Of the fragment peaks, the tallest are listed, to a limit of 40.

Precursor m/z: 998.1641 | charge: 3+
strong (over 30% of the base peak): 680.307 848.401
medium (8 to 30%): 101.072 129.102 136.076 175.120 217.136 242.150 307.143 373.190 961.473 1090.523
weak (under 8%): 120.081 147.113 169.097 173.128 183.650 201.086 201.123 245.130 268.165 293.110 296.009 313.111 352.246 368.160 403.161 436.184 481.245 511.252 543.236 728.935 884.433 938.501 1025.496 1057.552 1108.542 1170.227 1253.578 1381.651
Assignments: y7+ (848.401), y5+ (680.307), Imm-Q (101.072), Imm-Y (136.076), y8+ (961.473), int LQ (242.150), b3+ (373.190), y9+ (1090.523), y1-H2O+ (129.102), y2+ (307.143), a2+ (217.136), b2+ (245.130), Imm-F (120.081), y10+ (1253.578), y3+ (436.184), int PGDQL (511.252), int PA (169.097), int LS-CO (173.128), y11+ (1381.651), y1+ (147.113), y8++ (481.245), int LS (201.123)
Call: MLQPGDQLSLNLSTLQYELPAPFEC(+57.02)K [90%]
Modifications: carbamidomethylation on C25
Chemical formula: C133H210N32O42S2
Intensity explained: 85%
Bonds covered: 11 of 25
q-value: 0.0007
Source protein: SET domain-containing protein (Tb09.211.1620, Q38DZ4)
Residues: 345-370
Taxon: Trypanosoma brucei
Measured neutral mass: 2991.470 Da
Residues whose order the peaks leave open: M1-L2, P4-L15, P20-A21, P22-F23

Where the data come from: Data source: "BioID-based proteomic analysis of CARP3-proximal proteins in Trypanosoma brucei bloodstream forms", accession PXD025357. The origin of the sample is Trypanosoma brucei. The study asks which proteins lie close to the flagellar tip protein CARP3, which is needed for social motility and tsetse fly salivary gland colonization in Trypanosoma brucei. Experimental condition: material: cells; time: bloodstream form. The peptides come from proteins digested with trypsin. Measurements were performed with Q Exactive as the instrument. Charge deconvolution was applied to those fragments whose charge was readable.